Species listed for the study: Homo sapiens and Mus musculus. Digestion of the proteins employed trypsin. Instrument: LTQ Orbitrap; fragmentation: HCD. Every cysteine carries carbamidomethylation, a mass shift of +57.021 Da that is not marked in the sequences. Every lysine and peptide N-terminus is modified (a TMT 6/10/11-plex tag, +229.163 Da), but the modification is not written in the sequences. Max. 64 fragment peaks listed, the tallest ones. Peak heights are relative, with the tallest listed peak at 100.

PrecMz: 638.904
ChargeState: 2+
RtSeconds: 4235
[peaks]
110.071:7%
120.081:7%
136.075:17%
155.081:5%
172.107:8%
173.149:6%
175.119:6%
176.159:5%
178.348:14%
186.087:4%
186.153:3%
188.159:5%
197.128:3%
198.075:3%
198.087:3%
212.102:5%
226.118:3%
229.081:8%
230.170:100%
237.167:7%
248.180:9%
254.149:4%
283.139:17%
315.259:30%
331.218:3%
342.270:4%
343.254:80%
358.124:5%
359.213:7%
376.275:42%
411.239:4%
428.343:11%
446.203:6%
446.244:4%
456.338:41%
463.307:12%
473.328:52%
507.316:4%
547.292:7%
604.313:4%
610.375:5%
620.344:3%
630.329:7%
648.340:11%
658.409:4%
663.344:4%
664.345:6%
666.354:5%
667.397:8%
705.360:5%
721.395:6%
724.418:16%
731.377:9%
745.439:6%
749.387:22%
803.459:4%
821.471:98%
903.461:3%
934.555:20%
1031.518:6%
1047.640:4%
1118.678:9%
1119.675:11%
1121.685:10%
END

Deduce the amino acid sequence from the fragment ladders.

Precursor m/z 638.904 at 2+ works out to 1275.793 Da neutral mass.

y ladder, starting at 19.018 for water plus a proton, read from the C-terminus:
y1 376.275: +357.257 = K(+229.16)
y2 463.307: +87.032 = S
y3 610.375: +147.068 = F
y4 667.397: +57.022 = G
y5 724.418: +57.021 = G
y6 821.471: +97.053 = P
y7 934.555: +113.084 = L/I
The gap from the last y ion to the whole peptide (MH+) is 342.25, which corresponds to L/I with the terminal +229.16

b series read N-terminus first; origin at a proton (1.007):
b1 343.254: +342.247 = L/I with the terminal +229.16
b2 456.338: +113.084 = L/I

The assignment is LLPGGFSK, and calculation gives its mass as 1275.796 Da. The ladders do not distinguish L from I.

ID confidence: 99%
Matched peaks: 230.170 tag ion, 821.471 y6, 343.254 b1, 376.275 y1, 456.338 b2, 315.259 a1, 934.555 y7, 724.418 y5, 463.307 y2, 428.343 a2, 667.397 y4, 120.081 Imm-F, 446.203 internal PGGFS, 155.081 internal PG, 610.375 y3, 212.102 internal PGG, 803.459 y6-H2O, 411.239 y6++